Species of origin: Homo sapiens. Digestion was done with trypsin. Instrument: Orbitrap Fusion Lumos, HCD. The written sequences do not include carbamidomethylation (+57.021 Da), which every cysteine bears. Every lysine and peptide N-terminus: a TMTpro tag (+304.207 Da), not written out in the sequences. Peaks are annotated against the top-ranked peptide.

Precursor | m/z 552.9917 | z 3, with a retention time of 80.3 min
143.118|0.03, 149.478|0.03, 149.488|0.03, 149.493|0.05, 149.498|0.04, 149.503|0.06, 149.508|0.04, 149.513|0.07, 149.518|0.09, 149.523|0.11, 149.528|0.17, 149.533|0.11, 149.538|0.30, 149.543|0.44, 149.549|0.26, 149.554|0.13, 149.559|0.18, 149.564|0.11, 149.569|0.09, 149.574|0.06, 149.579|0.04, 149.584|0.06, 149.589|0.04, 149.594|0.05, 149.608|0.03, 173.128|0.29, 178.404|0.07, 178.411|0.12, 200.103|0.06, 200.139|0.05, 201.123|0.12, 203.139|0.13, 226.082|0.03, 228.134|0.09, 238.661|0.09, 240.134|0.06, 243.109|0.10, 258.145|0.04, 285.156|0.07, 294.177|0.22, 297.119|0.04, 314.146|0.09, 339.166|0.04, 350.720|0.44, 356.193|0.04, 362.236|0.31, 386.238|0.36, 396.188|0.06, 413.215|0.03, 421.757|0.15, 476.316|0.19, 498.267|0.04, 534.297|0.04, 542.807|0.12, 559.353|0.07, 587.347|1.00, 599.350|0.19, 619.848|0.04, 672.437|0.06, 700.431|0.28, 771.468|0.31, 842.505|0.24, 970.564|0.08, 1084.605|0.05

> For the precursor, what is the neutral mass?
From (m/z − 1.00728) × 3 we get 1655.953 Da.

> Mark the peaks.
203.139 = y2 +LA; 362.236 = b1 +G; 587.347 = b3 +PQ; 700.431 = b4 +L; 771.468 = b5 +A; 842.505 = b6 +A; 970.564 = b7 +Q; 1084.605 = b8 +N; 559.353 = a3; 672.437 = a4; 240.134 = int. GIS-H2O; 258.145 = int. GIS; 285.156 = int. NLG; 314.146 = int. AQN; 356.193 = int. QNL; 413.215 = int. QNLG

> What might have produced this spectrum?
GPQLAAQNLGISLA [99%]

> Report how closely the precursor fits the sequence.
Expected m/z 552.9916; deviation +0.1 ppm.

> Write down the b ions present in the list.
b1, b3, b4, b5, b6, b7 and b8.